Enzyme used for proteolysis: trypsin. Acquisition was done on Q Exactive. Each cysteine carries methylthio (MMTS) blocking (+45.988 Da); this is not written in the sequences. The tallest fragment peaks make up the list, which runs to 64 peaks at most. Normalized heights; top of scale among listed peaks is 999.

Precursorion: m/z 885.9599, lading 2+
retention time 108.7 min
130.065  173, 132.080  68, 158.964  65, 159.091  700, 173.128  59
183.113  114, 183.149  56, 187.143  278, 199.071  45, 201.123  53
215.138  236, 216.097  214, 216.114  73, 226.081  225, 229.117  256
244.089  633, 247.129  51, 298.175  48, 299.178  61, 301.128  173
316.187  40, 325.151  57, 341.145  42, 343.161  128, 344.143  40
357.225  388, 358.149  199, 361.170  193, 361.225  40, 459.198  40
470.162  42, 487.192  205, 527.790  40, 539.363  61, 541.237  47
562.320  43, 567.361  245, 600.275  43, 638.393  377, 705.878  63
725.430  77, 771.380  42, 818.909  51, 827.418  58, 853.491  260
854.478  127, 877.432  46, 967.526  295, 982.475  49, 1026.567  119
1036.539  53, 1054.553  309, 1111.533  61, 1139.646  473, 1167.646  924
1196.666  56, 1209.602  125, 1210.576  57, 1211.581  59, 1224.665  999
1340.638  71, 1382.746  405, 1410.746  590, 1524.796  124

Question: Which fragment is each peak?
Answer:
* 247.129 = y2
* 361.170 = y3
* 201.123 = b2
* 357.225 = b3
* 567.361 = b5
* 638.393 = b6
* 725.430 = b7
* 853.491 = b8
* 967.526 = b9
* 1054.553 = b10
* 527.790 = b10(2+)
* 1167.646 = b11
* 1224.665 = b12
* 1410.746 = b13
* 705.878 = b13(2+)
* 1524.796 = b14
* 827.418 = b15(2+)
* 229.117 = y2-H2O
* 343.161 = y3-H2O
* 344.143 = y3-NH3
* 183.113 = b2-H2O
* 1036.539 = b10-H2O
* 818.909 = b15-NH3(2+)
* 173.128 = a2
* 539.363 = a5
* 1026.567 = a10
* 1139.646 = a11
* 1196.666 = a12
* 1382.746 = a13
* 877.432 = precursor-NH3(2+)
* 216.097 = int. SQ
* 301.128 = int. WN
* 358.149 = int. GWN
* 487.192 = int. GWNE
* 159.091 = imm W

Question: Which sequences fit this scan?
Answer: ISRPIASQNSLGWNEV
Confidence: confident, 99%

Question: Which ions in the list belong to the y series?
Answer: y2 and y3.

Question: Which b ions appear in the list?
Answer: b2, b3, b5, b6, b7, b8, b9, b10, b11, b12, b13, b14 and b15.